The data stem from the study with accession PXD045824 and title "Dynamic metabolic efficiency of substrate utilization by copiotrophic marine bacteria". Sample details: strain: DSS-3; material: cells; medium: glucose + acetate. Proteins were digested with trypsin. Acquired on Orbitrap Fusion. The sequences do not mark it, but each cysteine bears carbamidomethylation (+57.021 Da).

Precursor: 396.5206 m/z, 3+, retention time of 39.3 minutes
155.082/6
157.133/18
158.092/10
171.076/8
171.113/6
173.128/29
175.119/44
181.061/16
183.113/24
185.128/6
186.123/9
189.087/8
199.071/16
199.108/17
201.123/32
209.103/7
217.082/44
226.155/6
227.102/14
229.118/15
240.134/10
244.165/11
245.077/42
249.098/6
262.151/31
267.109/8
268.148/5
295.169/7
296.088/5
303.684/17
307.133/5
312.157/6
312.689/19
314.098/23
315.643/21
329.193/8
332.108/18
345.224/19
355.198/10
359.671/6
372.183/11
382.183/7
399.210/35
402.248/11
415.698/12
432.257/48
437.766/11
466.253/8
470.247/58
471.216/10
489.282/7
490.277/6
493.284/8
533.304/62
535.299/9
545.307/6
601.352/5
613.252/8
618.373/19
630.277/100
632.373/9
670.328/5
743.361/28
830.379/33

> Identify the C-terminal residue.
R = arginine.

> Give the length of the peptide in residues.
It contains 10 residues.

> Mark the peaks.
* 158.09 = y1-NH3
* 175.12 = y1
* 189.09 = int ES-CO
* 199.07 = int ES-H2O
* 201.12 = a2
* 209.10 = int AH
* 217.08 = int ES
* 229.12 = b2
* 245.08 = int DE
* 262.15 = y2
* 307.13 = y5-NH3²⁺
* 314.10 = int DES-H2O
* 315.64 = y5²⁺
* 332.11 = int DES
* 372.18 = y6²⁺
* 382.18 = y3-NH3
* 399.21 = y3
* 415.70 = y7²⁺
* 470.25 = y4
* 471.22 = y8-H2O²⁺
* 613.25 = y5-NH3
* 630.28 = y5
* 743.36 = y6

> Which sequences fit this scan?
LDESLCAHSR, confident, 99%

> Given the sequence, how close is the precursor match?
The calculated m/z is 396.5206, so the error is -0.1 ppm.

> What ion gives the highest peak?
m/z 630.277 is labelled y5, which refers to the last 5 residues (CAHSR), charge 1+.

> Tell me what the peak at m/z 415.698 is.
m/z 415.698: y7²⁺, the last 7 residues (SLCAHSR), charge 2+.